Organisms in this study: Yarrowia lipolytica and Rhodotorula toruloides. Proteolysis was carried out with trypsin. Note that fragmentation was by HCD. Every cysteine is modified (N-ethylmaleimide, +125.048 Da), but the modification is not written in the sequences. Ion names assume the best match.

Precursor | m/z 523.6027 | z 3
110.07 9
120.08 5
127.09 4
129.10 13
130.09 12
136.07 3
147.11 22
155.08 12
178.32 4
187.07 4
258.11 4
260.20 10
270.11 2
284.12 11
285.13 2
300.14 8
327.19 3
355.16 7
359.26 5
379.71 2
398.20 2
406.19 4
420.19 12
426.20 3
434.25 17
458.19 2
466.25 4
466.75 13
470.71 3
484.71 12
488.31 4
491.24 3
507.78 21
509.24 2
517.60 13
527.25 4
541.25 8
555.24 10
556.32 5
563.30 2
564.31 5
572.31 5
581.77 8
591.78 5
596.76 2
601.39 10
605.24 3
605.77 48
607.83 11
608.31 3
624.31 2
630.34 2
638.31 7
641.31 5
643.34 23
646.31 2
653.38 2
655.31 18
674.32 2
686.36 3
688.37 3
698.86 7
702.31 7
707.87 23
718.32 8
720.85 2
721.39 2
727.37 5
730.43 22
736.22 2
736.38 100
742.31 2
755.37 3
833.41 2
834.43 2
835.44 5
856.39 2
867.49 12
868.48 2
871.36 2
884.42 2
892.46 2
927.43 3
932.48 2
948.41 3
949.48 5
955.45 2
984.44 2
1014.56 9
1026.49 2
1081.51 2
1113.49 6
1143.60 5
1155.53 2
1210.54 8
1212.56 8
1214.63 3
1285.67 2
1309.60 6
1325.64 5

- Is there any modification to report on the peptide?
  Negative.

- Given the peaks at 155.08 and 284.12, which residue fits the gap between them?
  Observed difference: 129.04. Matching residue: glutamate (E). Residue mass: 129.04.

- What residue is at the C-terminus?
  Lysine (K).

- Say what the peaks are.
  147.11: y1+ +K
260.20: y2+ +L
359.26: y3+ +V
488.31: y4+ +E
601.39: y5+ +L
730.43: y6+ +E
867.49: y7+ +H
434.25: y7++
1014.56: y8+ +F
507.78: y8++
1143.60: y9+ +E
572.31: y9++
1214.63: y10+ +A
607.83: y10++
1285.67: y11+ +A
643.34: y11++
707.87: y12++ +E
736.38: y13++ +G
155.08: b2+ +PG
284.12: b3+ +E
355.16: b4+ +A
426.20: b5+ +A
555.24: b6+ +E
702.31: b7+ +F
420.19: b8++ +H
484.71: b9++ +E
541.25: b10++ +L
1210.54: b11+ +E
605.77: b11++
1309.60: b12+ +V
655.31: b12++
129.10: y1-H2O+
130.09: y1-NH3+
563.30: y9-H2O++
698.86: y12-H2O++
727.37: y13-H2O++
596.76: b11-H2O++
127.09: a2+
398.20: a5+
674.32: a7+
517.60: prec-H2O+++
187.07: int GE
258.11: int GEA
285.13: int FH
509.24: int HELE
110.07: imm. H
120.08: imm. F

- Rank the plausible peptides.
  PGEAAEFHELEVLK (near certain)